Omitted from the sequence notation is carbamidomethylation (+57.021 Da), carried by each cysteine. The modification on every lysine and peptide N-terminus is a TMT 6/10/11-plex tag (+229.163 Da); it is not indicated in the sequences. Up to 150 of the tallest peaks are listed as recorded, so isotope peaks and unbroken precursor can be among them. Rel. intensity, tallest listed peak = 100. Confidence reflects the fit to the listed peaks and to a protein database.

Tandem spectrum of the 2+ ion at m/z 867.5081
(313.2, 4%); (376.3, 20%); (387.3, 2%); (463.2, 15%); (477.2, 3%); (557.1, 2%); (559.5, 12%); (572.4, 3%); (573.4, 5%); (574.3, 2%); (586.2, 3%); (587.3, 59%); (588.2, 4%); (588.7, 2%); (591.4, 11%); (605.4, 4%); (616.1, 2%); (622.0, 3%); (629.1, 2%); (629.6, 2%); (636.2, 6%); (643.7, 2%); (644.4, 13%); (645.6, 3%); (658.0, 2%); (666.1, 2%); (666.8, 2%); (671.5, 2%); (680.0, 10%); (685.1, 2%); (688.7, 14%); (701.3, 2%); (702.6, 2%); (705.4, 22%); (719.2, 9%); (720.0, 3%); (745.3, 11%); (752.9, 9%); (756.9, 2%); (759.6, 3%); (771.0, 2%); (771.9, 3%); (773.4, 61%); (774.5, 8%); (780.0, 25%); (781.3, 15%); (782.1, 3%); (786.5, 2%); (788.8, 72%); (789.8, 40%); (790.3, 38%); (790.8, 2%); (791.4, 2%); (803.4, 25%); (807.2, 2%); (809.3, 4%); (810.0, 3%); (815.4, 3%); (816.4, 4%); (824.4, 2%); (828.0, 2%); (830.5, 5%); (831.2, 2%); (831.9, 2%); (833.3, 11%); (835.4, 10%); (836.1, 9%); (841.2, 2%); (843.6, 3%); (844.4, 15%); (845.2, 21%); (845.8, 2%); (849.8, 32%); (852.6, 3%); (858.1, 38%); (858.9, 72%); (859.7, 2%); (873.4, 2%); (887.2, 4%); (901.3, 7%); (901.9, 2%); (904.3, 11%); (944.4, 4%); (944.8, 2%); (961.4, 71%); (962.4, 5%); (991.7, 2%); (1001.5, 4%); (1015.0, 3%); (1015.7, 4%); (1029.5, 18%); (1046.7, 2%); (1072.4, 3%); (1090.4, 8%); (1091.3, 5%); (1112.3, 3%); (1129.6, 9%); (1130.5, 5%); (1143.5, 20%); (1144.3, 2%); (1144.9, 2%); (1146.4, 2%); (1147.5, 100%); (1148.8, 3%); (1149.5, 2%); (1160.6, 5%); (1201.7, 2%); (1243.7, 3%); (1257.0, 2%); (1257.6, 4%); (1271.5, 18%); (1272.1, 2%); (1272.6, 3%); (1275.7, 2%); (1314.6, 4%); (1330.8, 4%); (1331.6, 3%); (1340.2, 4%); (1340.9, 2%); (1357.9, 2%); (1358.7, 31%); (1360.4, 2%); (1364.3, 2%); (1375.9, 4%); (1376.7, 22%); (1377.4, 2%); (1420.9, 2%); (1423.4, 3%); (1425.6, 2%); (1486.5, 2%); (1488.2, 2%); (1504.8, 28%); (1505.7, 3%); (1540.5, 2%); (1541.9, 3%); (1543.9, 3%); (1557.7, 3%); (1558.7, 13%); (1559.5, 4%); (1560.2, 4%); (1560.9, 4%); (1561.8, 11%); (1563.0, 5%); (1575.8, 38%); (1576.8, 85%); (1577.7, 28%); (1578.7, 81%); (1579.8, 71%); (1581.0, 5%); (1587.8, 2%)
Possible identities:
1) KGEGAQNQSK - 99%
Elemental formula: C65[13C]12H131N18[15N]3O23
Mass error: -1.4 ppm
Share of listed intensity explained: 39%
Bonds covered: 9 of 9
Source protein: Ribosome-binding protein 1 (Rrbp1, Q99PL5)
Identified fragments: y1 = 376.3 | y2 = 463.2 | a1 = 559.5 | b1 = 587.3 | b1 iso1 = 588.2 | y3 = 591.4 | b2 = 644.4 | b2 iso1 = 645.6 | b9^2+ = 680.0 | y4 = 705.4 | a3 = 745.3 | b3 = 773.4 | b3 iso1 = 774.5 | y5-H2O = 815.4 | y5-NH3 = 816.4 | b4 = 830.5 | y5 = 833.3 | parent-H2O^2+ = 858.9 | y6 = 904.3 | y7-NH3 = 944.4 | y7 = 961.4 | y7 iso1 = 962.4 | b6 = 1029.5 | y8 = 1090.4 | y8 iso1 = 1091.3 | y9-H2O = 1129.6 | b7 = 1143.5 | y9 = 1147.5 | b8 = 1271.5 | b9 = 1358.7

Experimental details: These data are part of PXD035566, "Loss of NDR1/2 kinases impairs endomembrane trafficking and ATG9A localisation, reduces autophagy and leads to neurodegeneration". Organism: Mus musculus. Sample conditions: strain: C57BL/6J background; material: hippocampus; time: postnatal day 20; extract: total proteome (phospho-enrichment flow-through), high-pH reversed-phase fraction; tmt mix: 5 control and 5 Ndr1/2 double knockout hippocampi; fraction: high-pH fraction 4. The proteins were cleaved with trypsin. Instrument used: Orbitrap Eclipse. Fragmentation used: CID. Fragment tolerance: 0.5 m/z.